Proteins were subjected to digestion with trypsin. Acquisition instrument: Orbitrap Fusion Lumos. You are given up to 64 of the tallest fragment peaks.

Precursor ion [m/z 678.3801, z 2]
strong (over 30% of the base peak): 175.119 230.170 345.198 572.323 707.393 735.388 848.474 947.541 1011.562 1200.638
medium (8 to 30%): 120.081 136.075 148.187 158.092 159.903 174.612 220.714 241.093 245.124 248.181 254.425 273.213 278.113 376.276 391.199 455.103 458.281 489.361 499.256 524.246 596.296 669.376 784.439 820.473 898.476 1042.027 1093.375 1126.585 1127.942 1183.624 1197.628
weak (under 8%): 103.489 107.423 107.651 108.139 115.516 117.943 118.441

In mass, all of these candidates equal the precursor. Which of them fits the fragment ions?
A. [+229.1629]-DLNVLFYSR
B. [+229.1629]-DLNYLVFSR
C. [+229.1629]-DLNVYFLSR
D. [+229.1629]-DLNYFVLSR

The answer is B, [+229.1629]-DLNYLVFSR. The number of matched b and y ions is 7 for A, 10 for B, 7 for C and 8 for D.

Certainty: 0.99
Peaks accounted for: 175.119 is y1 | 784.439 is y6 | 898.476 is y7 | 1011.562 is y8 | 345.198 is b1 | 458.281 is b2 | 572.323 is b3 | 735.388 is b4 | 848.474 is b5 | 947.541 is b6 | 158.092 is y1-NH3 | 245.124 is y2-NH3 | 707.393 is a4 | 820.473 is a5 | 669.376 is precursor-H2O 2+ | 278.113 is int NY | 391.199 is int LNY | 120.081 is imm. F | 136.075 is imm. Y | 230.170 is whole tag